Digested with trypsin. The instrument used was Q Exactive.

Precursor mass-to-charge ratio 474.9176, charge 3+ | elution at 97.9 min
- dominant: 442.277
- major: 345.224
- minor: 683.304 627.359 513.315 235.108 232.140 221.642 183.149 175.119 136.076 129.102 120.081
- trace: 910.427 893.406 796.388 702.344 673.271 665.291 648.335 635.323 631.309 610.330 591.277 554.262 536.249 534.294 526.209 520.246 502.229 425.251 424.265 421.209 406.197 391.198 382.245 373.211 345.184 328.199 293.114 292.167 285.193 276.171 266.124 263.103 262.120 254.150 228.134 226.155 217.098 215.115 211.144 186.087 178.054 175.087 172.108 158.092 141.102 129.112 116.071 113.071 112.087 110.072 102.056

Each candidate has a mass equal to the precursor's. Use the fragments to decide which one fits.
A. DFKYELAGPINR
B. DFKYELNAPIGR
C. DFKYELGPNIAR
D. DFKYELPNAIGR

Select B (DFKYELNAPIGR). Matched b and y fragment ions: 7 for A, 13 for B, 7 for C and 9 for D.

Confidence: 0.99
Fragment matches:
mz,ion
102.056,immonium E
112.087,immonium R-NH3
120.081,immonium F
129.112,immonium R
136.076,immonium Y
158.092,y_1-NH3
175.119,y_1
183.149,internal-PI-CO
186.087,internal-NA
211.144,internal-PI
215.115,y_2-NH3
221.642,y_4(2+)
228.134,internal-LN
232.140,y_2
235.108,a_2
263.103,b_2
276.171,internal-FK
292.167,internal-KY
293.114,internal-YE
328.199,y_3-NH3
345.224,y_3
391.198,b_3
406.197,internal-YEL
421.209,internal-KYE
424.265,y_4-H2O
425.251,y_4-NH3
442.277,y_4
513.315,y_5
534.294,internal-KYEL
536.249,b_4-H2O
554.262,b_4
610.330,y_6-NH3
627.359,y_6
665.291,b_5-H2O
683.304,b_5
796.388,b_6
893.406,b_7-NH3
910.427,b_7